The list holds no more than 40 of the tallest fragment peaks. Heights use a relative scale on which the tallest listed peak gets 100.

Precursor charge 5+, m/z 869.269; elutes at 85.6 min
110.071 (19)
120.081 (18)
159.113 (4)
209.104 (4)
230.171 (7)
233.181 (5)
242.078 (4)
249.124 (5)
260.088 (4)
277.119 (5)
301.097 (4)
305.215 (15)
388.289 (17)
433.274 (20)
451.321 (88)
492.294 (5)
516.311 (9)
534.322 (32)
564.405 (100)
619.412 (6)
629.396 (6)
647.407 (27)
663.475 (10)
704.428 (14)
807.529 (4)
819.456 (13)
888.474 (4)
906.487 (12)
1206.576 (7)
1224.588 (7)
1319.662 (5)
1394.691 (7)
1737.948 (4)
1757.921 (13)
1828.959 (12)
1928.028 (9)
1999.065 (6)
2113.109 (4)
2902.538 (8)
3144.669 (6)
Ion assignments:
  451.321 y1+ +K[TMTpro]
  564.405 y2+ +L
  663.475 y3+ +V
  807.529 y5+ +GS
  433.274 b1+ +[TMTpro]-Q
  534.322 b2+ +T
  647.407 b3+ +I
  704.428 b4+ +G
  819.456 b5+ +N[Deamidated]
  906.487 b6+ +S
  1224.588 b9+ +C[Carbamidomethyl]GT
  1394.691 b11+ +IG
  1757.921 b14+ +LIH
  1828.959 b15+ +A
  1928.028 b16+ +V
  1999.065 b17+ +A
  2113.109 b18+ +N
  2902.538 b22+
  3144.669 b24+ +LE
  516.311 b2-H2O+
  629.396 b3-H2O+
  888.474 b6-H2O+
  1206.576 b9-H2O+
  1319.662 b10-H2O+
  619.412 a3+
  209.104 internal HA
  242.078 internal GN[Deamidated]S-H2O
  249.124 internal EF-CO
  260.088 internal GN[Deamidated]S
  277.119 internal EF
  110.071 imm. H
  120.081 imm. F
  305.215 whole tag
Match: [TMTpro]-QTIGN[Deamidated]SC[Carbamidomethyl]GTIGLIHAVANNQDK[TMTpro]LEFEDGSVLK[TMTpro] - confident
Theoretical neutral mass: 4341.3096 Da
Cleavages seen: 19 of 31
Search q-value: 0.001
Taxon: Rattus norvegicus

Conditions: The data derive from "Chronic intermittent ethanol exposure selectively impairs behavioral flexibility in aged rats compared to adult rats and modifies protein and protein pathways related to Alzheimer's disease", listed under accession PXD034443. The sample was prepared from Rattus norvegicus. Conditions of this sample: material: hippocampus; time: aged (70 weeks old at start); tmt mix: ethanol gavage and water gavage rats; fraction: 3. The proteins had been digested by trypsin. Measurements were performed with Q Exactive HF as the instrument.